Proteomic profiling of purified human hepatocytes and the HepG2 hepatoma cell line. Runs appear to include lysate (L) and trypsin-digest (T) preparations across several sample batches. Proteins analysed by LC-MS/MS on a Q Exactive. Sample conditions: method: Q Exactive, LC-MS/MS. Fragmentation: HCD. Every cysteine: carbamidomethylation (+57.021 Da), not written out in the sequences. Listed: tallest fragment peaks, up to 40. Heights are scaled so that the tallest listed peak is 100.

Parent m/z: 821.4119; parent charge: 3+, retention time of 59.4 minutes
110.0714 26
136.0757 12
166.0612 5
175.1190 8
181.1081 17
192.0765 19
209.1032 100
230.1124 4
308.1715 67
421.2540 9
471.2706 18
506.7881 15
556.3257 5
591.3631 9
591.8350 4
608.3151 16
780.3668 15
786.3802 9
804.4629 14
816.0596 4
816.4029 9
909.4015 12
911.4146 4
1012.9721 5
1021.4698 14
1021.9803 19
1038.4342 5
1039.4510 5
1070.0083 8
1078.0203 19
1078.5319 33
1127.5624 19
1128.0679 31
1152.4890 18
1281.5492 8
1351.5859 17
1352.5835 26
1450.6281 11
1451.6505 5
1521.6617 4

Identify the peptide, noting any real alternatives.
AHVLGLVNHAVAQNEEGDAAYQR
How sure: secure

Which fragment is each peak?
110.07  imm. H
136.08  imm. Y
175.12  y1
181.11  a2
209.10  b2
308.17  b3
421.25  b4
471.27  b9(2+)
506.79  b10(2+)
556.33  b11(2+)
591.36  b6
591.84  b12(2+)
608.32  y5
780.37  y7
804.46  b8
909.40  y8
1012.97  y19-NH3(2+)
1021.47  y19(2+)
1021.98  y19(2+) 13C
1038.43  y9
1078.02  y20(2+)
1127.56  y21(2+)
1128.07  y21(2+) 13C
1152.49  y10
1351.59  y12
1352.58  y12 13C
1450.63  y13